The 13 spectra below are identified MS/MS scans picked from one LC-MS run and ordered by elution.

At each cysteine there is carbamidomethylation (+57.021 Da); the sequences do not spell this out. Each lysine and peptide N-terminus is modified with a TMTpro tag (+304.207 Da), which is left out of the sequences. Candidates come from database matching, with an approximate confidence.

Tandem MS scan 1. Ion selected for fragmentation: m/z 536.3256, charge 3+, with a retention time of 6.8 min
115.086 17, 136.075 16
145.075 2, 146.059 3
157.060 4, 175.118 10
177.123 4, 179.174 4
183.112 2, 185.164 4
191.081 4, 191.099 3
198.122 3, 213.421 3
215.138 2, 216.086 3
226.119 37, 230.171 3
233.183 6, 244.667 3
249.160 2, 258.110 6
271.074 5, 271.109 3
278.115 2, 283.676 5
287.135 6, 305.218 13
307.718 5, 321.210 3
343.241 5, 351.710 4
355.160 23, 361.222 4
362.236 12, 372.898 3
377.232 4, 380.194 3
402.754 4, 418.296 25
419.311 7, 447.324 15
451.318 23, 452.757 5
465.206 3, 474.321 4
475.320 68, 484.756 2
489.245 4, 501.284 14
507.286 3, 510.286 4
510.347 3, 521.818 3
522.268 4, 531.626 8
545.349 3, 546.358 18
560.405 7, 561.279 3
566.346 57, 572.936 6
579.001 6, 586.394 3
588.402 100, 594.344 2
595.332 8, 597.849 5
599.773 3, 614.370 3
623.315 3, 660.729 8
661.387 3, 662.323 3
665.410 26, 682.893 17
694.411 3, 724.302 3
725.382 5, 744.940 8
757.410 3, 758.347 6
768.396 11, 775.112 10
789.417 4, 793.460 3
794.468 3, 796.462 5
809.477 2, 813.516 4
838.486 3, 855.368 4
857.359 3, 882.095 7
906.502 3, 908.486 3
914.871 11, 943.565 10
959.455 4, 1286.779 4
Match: GILPQEVDK
Probability: 0.99
Theoretical neutral mass: 1605.9587 Da
Observed mass: 1605.955 Da
Explained peaks: internal PQ-CO 198.122 | internal PQ 226.119 | internal QE 258.110 | y2++ 283.676 | internal PQE 355.160 | b1+ 362.236 | a2+ 447.324 | y1+ 451.318 | y5-H2O++ 452.757 | b2+ 475.320 | y6-H2O++ 501.284 | y6++ 510.286 | a3+ 560.405 | y2+ 566.346 | b3+ 588.402 | y8-H2O++ 614.370 | y3+ 665.410 | y4+ 794.468 | b5+ 813.516

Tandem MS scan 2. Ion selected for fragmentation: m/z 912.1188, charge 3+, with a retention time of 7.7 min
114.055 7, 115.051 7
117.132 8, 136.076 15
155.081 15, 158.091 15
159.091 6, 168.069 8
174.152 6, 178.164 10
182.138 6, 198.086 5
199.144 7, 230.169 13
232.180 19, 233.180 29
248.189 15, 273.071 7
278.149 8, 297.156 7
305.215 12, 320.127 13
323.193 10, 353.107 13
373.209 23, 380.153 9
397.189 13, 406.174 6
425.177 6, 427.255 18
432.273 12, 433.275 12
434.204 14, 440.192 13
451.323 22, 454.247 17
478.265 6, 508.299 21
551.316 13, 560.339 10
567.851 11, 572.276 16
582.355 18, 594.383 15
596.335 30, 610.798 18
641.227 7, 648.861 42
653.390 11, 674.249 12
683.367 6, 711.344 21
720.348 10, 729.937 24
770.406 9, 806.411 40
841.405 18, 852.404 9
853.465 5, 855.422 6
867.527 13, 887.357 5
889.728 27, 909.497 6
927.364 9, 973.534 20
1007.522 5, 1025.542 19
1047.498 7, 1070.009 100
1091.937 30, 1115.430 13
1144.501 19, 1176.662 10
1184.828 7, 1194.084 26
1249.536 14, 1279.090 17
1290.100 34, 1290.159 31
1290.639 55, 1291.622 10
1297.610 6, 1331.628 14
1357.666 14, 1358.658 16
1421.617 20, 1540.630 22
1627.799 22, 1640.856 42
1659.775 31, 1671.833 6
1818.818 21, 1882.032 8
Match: QYSSYNFFRPDNEEAMK
Probability: 0.99
Theoretical neutral mass: 2733.3354 Da
Observed mass: 2733.335 Da
Explained peaks: imm(Y) 136.076 | whole tag 305.215 | b1+ 433.275 | y1+ 451.323 | y2+ 582.355 | b2+ 596.335 | y8-NH3++ 610.798 | y3+ 653.390 | b3+ 683.367 | b4+ 770.406 | b11++ 855.422 | y6-H2O+ 1007.522 | y6+ 1025.542 | b6+ 1047.498 | y15++ 1070.009

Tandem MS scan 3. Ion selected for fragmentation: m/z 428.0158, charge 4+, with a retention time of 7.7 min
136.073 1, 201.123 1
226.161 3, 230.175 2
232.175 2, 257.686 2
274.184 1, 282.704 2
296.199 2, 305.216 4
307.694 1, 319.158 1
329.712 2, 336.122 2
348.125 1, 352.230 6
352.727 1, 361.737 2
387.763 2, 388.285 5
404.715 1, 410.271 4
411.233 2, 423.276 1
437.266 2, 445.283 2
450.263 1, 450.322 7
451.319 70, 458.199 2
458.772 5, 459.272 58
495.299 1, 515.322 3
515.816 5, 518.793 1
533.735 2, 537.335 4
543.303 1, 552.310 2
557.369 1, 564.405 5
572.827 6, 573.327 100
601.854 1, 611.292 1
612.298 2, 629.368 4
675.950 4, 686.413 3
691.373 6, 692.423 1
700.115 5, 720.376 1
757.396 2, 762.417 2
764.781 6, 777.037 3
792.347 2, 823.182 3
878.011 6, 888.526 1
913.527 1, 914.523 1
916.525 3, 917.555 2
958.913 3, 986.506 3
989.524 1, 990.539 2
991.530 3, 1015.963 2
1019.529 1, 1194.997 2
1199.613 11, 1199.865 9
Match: RLEVDIDIK
Probability: 0.90
Theoretical neutral mass: 1708.0380 Da
Observed mass: 1708.034 Da
Explained peaks: y1++ 226.161 | y2++ 282.704 | whole tag 305.216 | b3++ 352.230 | y4-H2O++ 387.763 | b5-H2O++ 450.263 | y1+ 451.319 | b5++ 459.272 | y6-NH3++ 495.299 | b6++ 515.816 | b2-NH3+ 557.369 | y2+ 564.405 | b7++ 573.327 | b3-NH3+ 686.413 | b5+ 917.555

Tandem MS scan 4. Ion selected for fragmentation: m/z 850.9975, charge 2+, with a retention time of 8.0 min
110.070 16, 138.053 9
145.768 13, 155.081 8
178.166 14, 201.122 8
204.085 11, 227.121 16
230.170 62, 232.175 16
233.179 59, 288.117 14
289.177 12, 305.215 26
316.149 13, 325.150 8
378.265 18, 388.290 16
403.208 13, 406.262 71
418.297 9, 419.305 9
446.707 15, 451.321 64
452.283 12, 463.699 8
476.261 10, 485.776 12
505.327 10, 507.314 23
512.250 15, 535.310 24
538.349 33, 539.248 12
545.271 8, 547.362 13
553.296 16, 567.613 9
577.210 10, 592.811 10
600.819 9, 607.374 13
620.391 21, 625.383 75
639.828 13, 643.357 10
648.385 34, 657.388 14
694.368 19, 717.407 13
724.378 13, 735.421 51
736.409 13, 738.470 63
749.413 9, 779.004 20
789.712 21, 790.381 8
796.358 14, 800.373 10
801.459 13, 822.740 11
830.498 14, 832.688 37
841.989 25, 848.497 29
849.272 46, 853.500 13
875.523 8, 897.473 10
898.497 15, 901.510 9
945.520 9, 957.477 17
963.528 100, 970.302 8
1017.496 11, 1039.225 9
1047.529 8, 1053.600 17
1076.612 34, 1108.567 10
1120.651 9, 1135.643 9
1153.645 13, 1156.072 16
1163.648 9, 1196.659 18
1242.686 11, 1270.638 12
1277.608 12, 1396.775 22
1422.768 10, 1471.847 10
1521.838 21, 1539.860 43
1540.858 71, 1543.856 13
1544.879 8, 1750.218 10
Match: TELSIDISSK
Probability: 0.99
Theoretical neutral mass: 1699.9853 Da
Observed mass: 1699.980 Da
Explained peaks: whole tag 305.215 | internal SID 316.149 | a1+ 378.265 | b1+ 406.262 | y1+ 451.321 | a2+ 507.314 | b2+ 535.310 | y2+ 538.349 | y3-H2O+ 607.374 | a3+ 620.391 | y3+ 625.383 | b3+ 648.385 | b4-H2O+ 717.407 | b4+ 735.421 | y4+ 738.470 | b5-H2O+ 830.498 | parent-H2O++ 841.989 | b5+ 848.497 | y5+ 853.500 | b6-H2O+ 945.520 | b6+ 963.528 | y7+ 1053.600 | b7+ 1076.612 | b8+ 1163.648

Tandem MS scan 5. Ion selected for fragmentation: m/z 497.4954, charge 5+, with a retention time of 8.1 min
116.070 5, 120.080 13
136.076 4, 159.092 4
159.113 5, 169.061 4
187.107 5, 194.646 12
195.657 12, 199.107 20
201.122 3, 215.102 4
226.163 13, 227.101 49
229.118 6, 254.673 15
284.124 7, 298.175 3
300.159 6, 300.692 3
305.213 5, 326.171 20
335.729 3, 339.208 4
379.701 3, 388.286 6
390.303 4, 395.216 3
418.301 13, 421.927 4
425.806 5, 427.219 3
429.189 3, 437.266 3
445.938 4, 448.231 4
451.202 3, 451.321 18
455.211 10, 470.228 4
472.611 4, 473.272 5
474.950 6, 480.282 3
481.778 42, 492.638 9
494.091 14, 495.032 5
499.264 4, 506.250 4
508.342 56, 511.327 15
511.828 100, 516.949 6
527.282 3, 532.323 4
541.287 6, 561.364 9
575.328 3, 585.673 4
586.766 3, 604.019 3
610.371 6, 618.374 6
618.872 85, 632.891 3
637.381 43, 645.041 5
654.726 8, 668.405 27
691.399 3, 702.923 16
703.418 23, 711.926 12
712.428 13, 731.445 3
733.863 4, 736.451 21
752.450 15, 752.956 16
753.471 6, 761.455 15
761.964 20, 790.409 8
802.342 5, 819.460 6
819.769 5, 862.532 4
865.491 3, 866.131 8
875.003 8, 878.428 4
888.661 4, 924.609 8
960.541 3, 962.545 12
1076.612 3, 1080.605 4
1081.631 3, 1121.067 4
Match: IKGDVDVSVPEVEGK
Probability: 0.99
Theoretical neutral mass: 2482.4464 Da
Observed mass: 2482.441 Da
Explained peaks: internal VS-CO 159.113 | internal VS 187.107 | internal PE-CO 199.107 | internal EV-CO 201.122 | internal DV 215.102 | y1++ 226.163 | internal PE 227.101 | internal EV 229.118 | y2++ 254.673 | whole tag 305.213 | internal VPE 326.171 | a1+ 390.303 | b1+ 418.301 | b2++ 425.806 | y1+ 451.321 | internal PEVE 455.211 | y6-NH3++ 473.272 | y6++ 481.778 | parent-NH3^5 494.091 | y2+ 508.342 | b4++ 511.828 | b5++ 561.364 | b6-NH3++ 610.371 | b6++ 618.872 | y3+ 637.381 | b7++ 668.405 | b8-H2O++ 702.923 | b8-NH3++ 703.418 | b8++ 711.926 | b8++ isotope 712.428 | y4+ 736.451 | b9-H2O++ 752.450 | b9-NH3++ 752.956 | b9++ 761.455 | y5+ 865.491 | y6+ 962.545

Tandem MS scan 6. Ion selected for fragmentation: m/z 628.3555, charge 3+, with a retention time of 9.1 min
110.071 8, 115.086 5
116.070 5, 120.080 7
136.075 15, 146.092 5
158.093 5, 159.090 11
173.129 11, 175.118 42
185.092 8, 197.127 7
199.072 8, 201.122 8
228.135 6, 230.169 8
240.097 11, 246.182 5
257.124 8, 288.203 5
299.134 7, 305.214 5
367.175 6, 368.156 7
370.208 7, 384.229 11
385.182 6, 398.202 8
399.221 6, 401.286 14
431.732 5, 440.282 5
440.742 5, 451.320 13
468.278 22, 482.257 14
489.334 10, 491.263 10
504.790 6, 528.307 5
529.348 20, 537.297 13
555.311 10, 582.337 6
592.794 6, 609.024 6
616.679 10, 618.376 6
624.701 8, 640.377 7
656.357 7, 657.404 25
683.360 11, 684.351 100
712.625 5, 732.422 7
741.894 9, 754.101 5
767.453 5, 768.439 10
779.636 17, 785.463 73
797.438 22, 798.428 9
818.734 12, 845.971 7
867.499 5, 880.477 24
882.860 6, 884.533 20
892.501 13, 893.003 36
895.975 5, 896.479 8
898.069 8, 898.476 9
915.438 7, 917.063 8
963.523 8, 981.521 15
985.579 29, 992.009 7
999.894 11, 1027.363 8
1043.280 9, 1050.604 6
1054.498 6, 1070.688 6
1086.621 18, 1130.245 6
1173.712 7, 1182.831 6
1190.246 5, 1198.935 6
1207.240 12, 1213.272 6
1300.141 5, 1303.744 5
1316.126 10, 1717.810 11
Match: YSELTTVQQQLIR
Probability: 0.99
Theoretical neutral mass: 1882.0485 Da
Observed mass: 1882.045 Da
Explained peaks: imm(Y) 136.075 | y1-NH3+ 158.093 | internal TV-CO 173.129 | y1+ 175.118 | internal TV 201.122 | internal VQ 228.135 | internal QQ 257.124 | y2+ 288.203 | whole tag 305.214 | internal QQL 370.208 | internal QQQ 385.182 | y3+ 401.286 | a1+ 440.282 | b1+ 468.278 | y4+ 529.348 | b2-H2O+ 537.297 | b2+ 555.311 | y5-NH3+ 640.377 | a3+ 656.357 | y5+ 657.404 | b3+ 684.351 | y6-NH3+ 768.439 | y6+ 785.463 | b4+ 797.438 | y7-NH3+ 867.499 | b5-H2O+ 880.477 | y7+ 884.533 | b5+ 898.476 | b6-H2O+ 981.521 | y8+ 985.579 | y9+ 1086.621

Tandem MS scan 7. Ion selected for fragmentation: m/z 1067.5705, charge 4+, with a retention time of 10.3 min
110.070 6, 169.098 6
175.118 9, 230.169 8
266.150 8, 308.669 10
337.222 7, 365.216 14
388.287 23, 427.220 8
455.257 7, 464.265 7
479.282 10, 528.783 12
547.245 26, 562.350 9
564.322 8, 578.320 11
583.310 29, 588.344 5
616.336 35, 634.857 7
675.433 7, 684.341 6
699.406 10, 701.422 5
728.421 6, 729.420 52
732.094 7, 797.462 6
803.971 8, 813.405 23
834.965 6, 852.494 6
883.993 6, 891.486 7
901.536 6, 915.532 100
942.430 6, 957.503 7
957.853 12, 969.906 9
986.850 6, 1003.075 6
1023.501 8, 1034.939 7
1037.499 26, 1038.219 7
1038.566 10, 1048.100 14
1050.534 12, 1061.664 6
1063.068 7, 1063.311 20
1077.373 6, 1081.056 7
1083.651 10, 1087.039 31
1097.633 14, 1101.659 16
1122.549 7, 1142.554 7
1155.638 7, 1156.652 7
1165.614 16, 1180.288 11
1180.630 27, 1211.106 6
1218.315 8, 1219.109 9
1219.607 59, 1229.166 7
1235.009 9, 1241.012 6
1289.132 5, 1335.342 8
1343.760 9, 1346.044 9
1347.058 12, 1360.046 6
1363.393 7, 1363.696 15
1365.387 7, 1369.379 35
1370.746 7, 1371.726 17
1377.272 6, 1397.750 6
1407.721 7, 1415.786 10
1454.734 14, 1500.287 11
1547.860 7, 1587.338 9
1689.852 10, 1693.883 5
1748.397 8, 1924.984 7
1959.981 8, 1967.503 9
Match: SSHLPTEVIEKPPAVPVSFEFSDAKDENER
Probability: 0.99
Theoretical neutral mass: 4266.2630 Da
Observed mass: 4266.253 Da
Explained peaks: imm(H) 110.070 | internal PA 169.098 | y1+ 175.118 | internal PPA 266.150 | b3++ 308.669 | b4++ 365.216 | internal PTEV 427.220 | b6-H2O++ 455.257 | b6++ 464.265 | b2+ 479.282 | b7++ 528.783 | y4+ 547.245 | internal EK 562.350 | b8++ 578.320 | y7++ 583.310 | a3+ 588.344 | b3+ 616.336 | b9++ 634.857 | internal IEK 675.433 | y9++ 684.341 | a4+ 701.422 | b4+ 729.420 | b15+++ 732.094 | b17+++ 797.462 | y19+++ 813.405 | b11++ 915.532 | y20+++ 957.503 | y15++ 1037.499 | y22+++ 1038.219 | b7-H2O+ 1038.566 | b14++ 1048.100 | parent-H2O++++ 1063.068 | parent-NH3++++ 1063.311 | y16++ 1087.039 | b15++ 1097.633 | y17++ 1122.549 | b8+ 1155.638 | y7+ 1165.614 | y26+++ 1180.288 | y26+++ isotope 1180.630 | y19-NH3++ 1211.106 | y19++ 1219.607 | b26+++ 1241.012 | b20++ 1377.272 | b10+ 1397.750 | y21++ 1500.287 | b24++ 1587.338

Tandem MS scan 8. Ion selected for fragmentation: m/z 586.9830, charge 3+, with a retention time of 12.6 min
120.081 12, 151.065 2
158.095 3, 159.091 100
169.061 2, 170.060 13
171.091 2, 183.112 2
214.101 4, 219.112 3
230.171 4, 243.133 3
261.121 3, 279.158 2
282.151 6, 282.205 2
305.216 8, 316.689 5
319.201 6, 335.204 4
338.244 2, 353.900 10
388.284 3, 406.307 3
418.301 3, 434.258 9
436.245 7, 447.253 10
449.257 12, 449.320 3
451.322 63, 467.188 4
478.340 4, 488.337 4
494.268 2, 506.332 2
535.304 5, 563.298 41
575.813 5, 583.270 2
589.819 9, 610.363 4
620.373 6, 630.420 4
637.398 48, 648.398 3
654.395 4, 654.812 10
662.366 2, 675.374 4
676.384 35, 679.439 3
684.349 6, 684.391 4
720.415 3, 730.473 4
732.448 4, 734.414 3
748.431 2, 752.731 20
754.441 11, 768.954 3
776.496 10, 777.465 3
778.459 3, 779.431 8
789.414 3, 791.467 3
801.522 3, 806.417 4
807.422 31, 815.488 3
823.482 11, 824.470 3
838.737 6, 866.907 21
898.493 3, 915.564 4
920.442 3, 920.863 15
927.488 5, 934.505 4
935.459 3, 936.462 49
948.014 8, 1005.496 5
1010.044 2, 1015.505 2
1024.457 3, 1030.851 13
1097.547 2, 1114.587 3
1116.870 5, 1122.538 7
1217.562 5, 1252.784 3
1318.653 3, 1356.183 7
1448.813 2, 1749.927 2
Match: EELMEWWK
Probability: 0.99
Theoretical neutral mass: 1757.9308 Da
Observed mass: 1757.927 Da
Explained peaks: imm(W) 159.091 | internal EL 243.133 | whole tag 305.216 | y2++ 319.201 | b1+ 434.258 | y1+ 451.322 | a2+ 535.304 | b2+ 563.298 | y6-H2O++ 589.819 | y2-NH3+ 620.373 | y2+ 637.398 | a3+ 648.398 | b3+ 676.384 | a4+ 779.431 | b4-H2O+ 789.414 | b4+ 807.422 | y3+ 823.482 | y4-H2O+ 934.505 | b5+ 936.462 | b6+ 1122.538

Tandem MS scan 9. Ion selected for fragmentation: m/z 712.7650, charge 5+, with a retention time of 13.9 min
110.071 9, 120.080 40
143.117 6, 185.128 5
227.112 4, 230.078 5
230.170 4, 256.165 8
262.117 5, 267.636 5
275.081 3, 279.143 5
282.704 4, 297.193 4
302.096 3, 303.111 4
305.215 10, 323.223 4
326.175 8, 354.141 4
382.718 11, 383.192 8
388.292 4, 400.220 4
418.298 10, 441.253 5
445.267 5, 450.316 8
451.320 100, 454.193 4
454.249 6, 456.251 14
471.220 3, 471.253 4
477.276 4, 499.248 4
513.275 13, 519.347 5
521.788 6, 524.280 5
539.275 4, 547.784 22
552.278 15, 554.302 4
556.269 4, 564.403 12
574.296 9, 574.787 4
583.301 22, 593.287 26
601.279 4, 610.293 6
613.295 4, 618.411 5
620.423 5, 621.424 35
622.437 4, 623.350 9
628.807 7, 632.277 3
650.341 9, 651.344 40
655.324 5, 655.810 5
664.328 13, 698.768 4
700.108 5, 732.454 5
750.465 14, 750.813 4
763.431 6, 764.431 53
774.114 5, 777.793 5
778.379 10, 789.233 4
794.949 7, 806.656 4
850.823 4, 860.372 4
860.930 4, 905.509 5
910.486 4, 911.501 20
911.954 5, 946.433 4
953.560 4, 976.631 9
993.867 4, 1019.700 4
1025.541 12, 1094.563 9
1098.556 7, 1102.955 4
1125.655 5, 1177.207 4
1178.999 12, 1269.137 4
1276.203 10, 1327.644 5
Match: SCVLFNCAALASQIAAEQNLDNDEGLK
Probability: 0.90
Theoretical neutral mass: 3558.7944 Da
Observed mass: 3558.789 Da
Explained peaks: imm(F) 120.080 | internal AL 185.128 | internal DN 230.078 | internal AAL 256.165 | internal FN 262.117 | internal NC 275.081 | y2++ 282.704 | internal DEG 302.096 | internal CAA 303.111 | whole tag 305.215 | internal LASQ 400.220 | y1+ 451.320 | internal QNLD 471.220 | a2+ 524.280 | y7-NH3++ 539.275 | y7++ 547.784 | b2+ 552.278 | y2+ 564.403 | y3+ 621.424 | a3+ 623.350 | b3+ 651.344 | y4-H2O+ 732.454 | y4+ 750.465 | b4+ 764.431 | y13++ 860.930 | b5+ 911.501 | b6+ 1025.541 | y7+ 1094.563 | b9+ 1327.644

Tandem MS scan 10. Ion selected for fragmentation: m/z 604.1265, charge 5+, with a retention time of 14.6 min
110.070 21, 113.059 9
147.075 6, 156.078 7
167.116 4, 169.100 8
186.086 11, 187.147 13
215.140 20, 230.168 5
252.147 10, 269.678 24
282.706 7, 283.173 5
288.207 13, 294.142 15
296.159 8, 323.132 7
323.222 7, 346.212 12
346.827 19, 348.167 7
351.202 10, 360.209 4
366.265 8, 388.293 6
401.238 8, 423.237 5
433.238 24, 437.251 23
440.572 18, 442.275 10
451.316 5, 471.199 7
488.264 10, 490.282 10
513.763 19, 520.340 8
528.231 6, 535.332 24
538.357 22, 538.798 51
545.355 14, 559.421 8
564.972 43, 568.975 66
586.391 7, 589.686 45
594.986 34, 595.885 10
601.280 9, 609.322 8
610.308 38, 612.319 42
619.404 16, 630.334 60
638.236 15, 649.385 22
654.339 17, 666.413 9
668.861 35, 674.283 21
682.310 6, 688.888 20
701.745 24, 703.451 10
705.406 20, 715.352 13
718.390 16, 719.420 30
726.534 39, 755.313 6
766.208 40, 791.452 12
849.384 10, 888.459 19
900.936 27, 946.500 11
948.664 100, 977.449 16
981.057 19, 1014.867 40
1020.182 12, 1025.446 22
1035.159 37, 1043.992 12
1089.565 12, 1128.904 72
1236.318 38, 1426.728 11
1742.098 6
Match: HLSDHLSELVEQTLSDLEQSK
Probability: 0.90
Theoretical neutral mass: 3015.6010 Da
Observed mass: 3015.596 Da
Explained peaks: imm(H) 110.070 | y2++ 269.678 | b1+ 442.275 | y1+ 451.316 | y2-H2O+ 520.340 | y2+ 538.357 | b7-H2O++ 538.798 | b12+++ 564.972 | b8++ 612.319 | y3-NH3+ 649.385 | y3+ 666.413 | b9++ 668.861 | b10++ 718.390 | b13-H2O++ 888.459

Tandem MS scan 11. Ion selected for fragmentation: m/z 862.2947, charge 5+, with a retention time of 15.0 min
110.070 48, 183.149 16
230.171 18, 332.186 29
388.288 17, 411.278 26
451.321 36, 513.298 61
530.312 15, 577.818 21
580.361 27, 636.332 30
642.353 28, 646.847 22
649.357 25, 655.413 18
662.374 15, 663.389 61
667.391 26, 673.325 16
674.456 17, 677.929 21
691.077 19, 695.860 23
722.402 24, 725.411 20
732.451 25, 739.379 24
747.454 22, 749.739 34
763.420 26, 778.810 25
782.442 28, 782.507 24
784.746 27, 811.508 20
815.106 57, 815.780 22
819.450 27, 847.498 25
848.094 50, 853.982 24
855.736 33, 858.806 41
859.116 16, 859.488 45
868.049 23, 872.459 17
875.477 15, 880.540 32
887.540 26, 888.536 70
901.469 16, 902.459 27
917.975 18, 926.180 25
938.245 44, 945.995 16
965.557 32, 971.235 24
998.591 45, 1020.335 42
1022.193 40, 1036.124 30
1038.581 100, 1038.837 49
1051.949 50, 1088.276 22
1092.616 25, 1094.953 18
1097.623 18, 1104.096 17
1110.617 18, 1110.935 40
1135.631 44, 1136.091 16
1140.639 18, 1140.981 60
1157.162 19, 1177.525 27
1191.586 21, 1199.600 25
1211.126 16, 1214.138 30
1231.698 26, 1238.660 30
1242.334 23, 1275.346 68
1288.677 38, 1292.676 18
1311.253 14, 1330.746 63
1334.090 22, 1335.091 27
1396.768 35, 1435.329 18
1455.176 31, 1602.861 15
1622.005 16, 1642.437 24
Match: DIEIIHEELQLKDEEMIGPIIDKLEK
Probability: 0.90
Theoretical neutral mass: 4306.4492 Da
Observed mass: 4306.437 Da
Explained peaks: imm(H) 110.070 | y1+ 451.321 | b6++ 513.298 | b7++ 577.818 | y2+ 580.361 | b8++ 642.353 | b3+ 662.374 | internal QLK 674.456 | y8++ 782.507 | b15+++ 815.106 | b11++ 819.450 | b16+++ 858.806 | b5+ 888.536 | y17+++ 971.235 | y19+++ 1051.949 | y20+++ 1094.953 | y14-H2O++ 1110.617 | y21+++ 1140.639 | y21+++ isotope 1140.981 | b9+ 1396.768

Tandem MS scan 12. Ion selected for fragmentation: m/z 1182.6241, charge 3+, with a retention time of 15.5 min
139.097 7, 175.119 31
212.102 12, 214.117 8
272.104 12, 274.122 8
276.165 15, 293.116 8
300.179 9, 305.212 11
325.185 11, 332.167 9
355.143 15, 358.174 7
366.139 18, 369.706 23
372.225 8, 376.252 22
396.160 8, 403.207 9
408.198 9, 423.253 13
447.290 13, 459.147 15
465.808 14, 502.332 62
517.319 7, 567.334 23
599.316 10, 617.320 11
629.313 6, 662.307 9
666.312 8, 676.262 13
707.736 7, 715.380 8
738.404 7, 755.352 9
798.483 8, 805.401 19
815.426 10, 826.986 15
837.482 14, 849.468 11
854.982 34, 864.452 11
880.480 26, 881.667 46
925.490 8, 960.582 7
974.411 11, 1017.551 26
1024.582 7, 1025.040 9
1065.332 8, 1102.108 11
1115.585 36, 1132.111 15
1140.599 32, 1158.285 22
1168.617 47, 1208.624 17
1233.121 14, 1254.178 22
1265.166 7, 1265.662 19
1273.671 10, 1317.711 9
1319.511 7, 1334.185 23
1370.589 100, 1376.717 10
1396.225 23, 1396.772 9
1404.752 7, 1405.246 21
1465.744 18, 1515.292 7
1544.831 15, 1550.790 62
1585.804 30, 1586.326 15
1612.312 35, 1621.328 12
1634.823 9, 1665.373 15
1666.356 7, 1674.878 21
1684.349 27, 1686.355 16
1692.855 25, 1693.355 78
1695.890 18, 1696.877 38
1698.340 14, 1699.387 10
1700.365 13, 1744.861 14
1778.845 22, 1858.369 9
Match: AAAGYAACLLPGAGARPEVEALDASLEDLLTR
Probability: 0.90
Theoretical neutral mass: 3544.8520 Da
Observed mass: 3544.850 Da
Explained peaks: y1+ 175.119 | y2+ 276.165 | y5-H2O++ 300.179 | whole tag 305.212 | y3-NH3+ 372.225 | b1+ 376.252 | b2+ 447.290 | y4+ 502.332 | b5+ 738.404 | b7+ 880.480 | y9+ 1017.551 | b20++ 1115.585 | y22++ 1140.599 | b23++ 1265.166 | b23++ isotope 1265.662 | y27-NH3++ 1396.225 | y27++ 1404.752 | y27++ isotope 1405.246 | y14+ 1544.831 | y31++ 1585.804 | b31++ 1686.355

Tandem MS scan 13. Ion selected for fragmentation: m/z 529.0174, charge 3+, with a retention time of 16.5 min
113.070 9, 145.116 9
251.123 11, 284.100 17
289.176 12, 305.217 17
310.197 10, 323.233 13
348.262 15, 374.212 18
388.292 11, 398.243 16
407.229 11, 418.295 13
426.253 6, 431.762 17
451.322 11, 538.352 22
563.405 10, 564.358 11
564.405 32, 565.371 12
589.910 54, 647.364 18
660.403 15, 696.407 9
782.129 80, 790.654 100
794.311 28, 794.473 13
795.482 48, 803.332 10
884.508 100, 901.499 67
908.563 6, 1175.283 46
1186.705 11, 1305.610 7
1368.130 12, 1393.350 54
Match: LFMVLLLK
Probability: 0.90
Theoretical neutral mass: 1584.0334 Da
Observed mass: 1584.030 Da
Explained peaks: whole tag 305.217 | b1+ 418.295 | y1+ 451.322 | y2+ 564.405 | b2+ 565.371 | b3+ 696.407 | b4+ 795.482 | b5+ 908.563

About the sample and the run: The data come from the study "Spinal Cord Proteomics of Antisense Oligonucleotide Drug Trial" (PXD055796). Taxonomy: Homo sapiens. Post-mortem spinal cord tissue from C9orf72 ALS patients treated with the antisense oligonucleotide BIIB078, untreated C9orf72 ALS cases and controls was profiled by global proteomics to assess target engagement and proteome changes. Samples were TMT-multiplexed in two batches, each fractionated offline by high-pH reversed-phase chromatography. Protein cleavage by trypsin. For these measurements the instrument was Orbitrap Astral and fragmentation was done by HCD.